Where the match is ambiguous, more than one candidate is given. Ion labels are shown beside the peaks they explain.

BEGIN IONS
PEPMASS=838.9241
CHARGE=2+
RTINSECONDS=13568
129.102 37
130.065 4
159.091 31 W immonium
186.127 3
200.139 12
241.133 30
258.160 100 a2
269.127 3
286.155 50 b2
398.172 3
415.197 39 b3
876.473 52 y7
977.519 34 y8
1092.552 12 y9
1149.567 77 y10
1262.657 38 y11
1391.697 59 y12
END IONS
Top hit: WVELGDTPFC[Carbamidomethyl]LALR - 0.90
Mods: carbamidomethylation on C10 | Chemical formula: C77H117N19O21S | Calculated monoisotopic mass: 1675.8392 Da | Share of listed intensity explained: 84% | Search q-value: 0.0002 | Protein: Oxidase (PP_1832, Q88LU5) | Protein's organism: Pseudomonas putida | Observed mass: 1675.834 Da | Residues the ladder does not order: W1-V2, P8-R14

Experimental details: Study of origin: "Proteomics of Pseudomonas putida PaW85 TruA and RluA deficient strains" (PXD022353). The sample was taken from Pseudomonas putida KT2440. The sample: strain: PaW85 (KT2440 isogenic); material: whole cells; genotype: rluA deletion; medium: M9 glucose + casamino acids; time: mid-log phase. Digested with trypsin. Spectrometer: LTQ Orbitrap XL.